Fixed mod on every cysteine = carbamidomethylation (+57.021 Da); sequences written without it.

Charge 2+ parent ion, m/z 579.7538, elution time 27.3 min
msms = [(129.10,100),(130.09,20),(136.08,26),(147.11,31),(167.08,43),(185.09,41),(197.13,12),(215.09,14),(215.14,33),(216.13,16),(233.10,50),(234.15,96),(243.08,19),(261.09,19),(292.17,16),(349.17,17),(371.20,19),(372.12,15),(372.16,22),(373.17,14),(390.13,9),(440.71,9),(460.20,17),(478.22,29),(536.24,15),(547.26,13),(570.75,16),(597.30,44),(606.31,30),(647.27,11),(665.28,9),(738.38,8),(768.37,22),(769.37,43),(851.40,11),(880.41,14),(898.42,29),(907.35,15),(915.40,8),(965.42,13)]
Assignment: EMEYKEDSK (near certain, 99%)
Modified residues: none
Chemical formula: C48H75N11O20S
Error: +1.7 ppm
Bond coverage: 7 of 8
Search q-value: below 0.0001
Protein: Electron transfer flavoprotein domain protein (etfB, D5RDU8)
Protein positions: 146-154
Protein's organism: Fusobacterium nucleatum
Measured neutral mass: 1157.493 Da
Residues the ladder does not order: E1-M2
Ions assigned: y1-H2O+ (129.10) | y2+ (234.15) | a2+ (233.10) | y6+ (769.37) | y1+ (147.11) | y5+ (606.31) | y7+ (898.42) | y4+ (478.22) | Imm-Y (136.08) | y1-NH3+ (130.09) | b2-H2O+ (243.08) | b2+ (261.09) | y3+ (349.17) | y4-H2O+ (460.20) | YK internal (292.17) | y2-H2O+ (216.13) | p-H2O++ (570.75) | b3-H2O+ (372.12) | b7-H2O+ (907.35) | YKED internal (536.24) | KED internal (373.17) | y7-H2O+ (880.41) | y7-H2O++ (440.71) | b3+ (390.13)

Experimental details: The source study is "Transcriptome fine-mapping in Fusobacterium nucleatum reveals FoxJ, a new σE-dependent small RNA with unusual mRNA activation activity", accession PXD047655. The analysed material came from Fusobacterium nucleatum subsp. nucleatum ATCC 23726. Protein cleavage by trypsin. Mass spectrometer Orbitrap Fusion, fragmentation HCD.